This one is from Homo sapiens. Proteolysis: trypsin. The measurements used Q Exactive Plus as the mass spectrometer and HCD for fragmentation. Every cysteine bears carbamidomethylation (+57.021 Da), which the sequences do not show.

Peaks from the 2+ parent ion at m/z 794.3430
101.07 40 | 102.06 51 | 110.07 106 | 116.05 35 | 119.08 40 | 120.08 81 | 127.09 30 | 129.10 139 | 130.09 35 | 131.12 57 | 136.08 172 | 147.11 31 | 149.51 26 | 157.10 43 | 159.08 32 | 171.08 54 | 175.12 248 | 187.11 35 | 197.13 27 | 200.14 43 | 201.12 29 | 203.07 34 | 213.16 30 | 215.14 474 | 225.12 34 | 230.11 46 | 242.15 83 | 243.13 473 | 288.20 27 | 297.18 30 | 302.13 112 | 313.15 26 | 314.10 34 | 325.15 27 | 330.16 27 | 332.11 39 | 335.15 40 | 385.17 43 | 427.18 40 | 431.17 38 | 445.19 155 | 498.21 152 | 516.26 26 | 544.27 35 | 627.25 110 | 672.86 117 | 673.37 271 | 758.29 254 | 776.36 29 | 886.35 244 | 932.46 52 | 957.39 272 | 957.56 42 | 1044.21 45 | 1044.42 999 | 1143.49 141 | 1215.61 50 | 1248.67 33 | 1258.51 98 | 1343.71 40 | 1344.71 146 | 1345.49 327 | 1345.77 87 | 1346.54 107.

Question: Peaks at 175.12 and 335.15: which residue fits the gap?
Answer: Subtraction gives 160.03, which matches the residue mass of cysteine (C) with carbamidomethylation (160.03).

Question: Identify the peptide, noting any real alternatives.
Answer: LESDVSAQMEYCR
Match probability: 0.99
Could also be: none close

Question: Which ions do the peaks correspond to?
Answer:
mz,ion
175.12,y1
335.15,y2
498.21,y3
627.25,y4
758.29,y5
886.35,y6
957.39,y7
1044.42,y8
1143.49,y9
1258.51,y10
243.13,b2
330.16,b3
445.19,b4
544.27,b5
225.12,b2-H2O
427.18,b4-H2O
215.14,a2
159.08,int(SA)
187.11,int(VS)
203.07,int(SD)
302.13,int(SDV)
314.10,int(ESD-H2O)
332.11,int(ESD)
431.17,int(ESDV)
101.07,immonium Q
102.06,immonium E
136.08,immonium Y